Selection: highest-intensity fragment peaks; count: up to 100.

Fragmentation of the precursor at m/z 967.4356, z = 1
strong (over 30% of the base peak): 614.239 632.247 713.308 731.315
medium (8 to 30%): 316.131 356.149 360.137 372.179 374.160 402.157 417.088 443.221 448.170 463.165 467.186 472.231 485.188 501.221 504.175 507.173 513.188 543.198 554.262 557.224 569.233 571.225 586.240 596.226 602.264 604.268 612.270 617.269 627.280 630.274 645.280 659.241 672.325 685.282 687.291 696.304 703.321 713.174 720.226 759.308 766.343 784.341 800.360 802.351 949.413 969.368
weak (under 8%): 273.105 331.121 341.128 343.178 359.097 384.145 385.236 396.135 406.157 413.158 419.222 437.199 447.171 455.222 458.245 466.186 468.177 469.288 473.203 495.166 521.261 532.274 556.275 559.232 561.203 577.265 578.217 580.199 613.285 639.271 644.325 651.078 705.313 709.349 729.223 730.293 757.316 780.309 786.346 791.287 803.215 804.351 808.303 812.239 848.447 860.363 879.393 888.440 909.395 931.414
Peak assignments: 521.261 [y6]; 360.137 [b3 +TEE]; 447.171 [b4 +S]; 561.203 [b6 +GG]; 632.247 [b7 +A]; 731.315 [b8 +V]; 802.351 [b9 +A]; 543.198 [b6-H2O]; 614.239 [b7-H2O]; 713.308 [b8-H2O]; 784.341 [b9-H2O]; 703.321 [a8]; 949.413 [precursor-H2O]; 331.121 [internal ESGG]
Top hit: TEESGGAVAF
Reliability: high
Modified residues: none
Chemical formula: C41H62N10O17
Theoretical neutral mass: 966.4294 Da
Share of listed intensity explained: 37%
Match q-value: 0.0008
Neutral mass: 966.428 Da

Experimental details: The specimen is from Homo sapiens. The study maps the HLA class I immunopeptidome of mesothelioma to find candidate vaccine antigens such as cancer-testis antigens, endogenous retrovirus peptides and modified peptides. This deposit holds four pleural effusion cell samples, one per patient with epithelioid mesothelioma, each analysed once; there is no control group. Pleural effusion cells lysed; HLA class I complexes immunoprecipitated with W6/32 on Protein A resin, eluted with 10% acetic acid, filtered through a 5 kDa cutoff; Evosep One Whisper 20 SPD, timsTOF Pro 2 DDA with iRT peptides. Peptides analyzed as is, no protease digest. Instrument | Bruker Daltonics timsTOF series.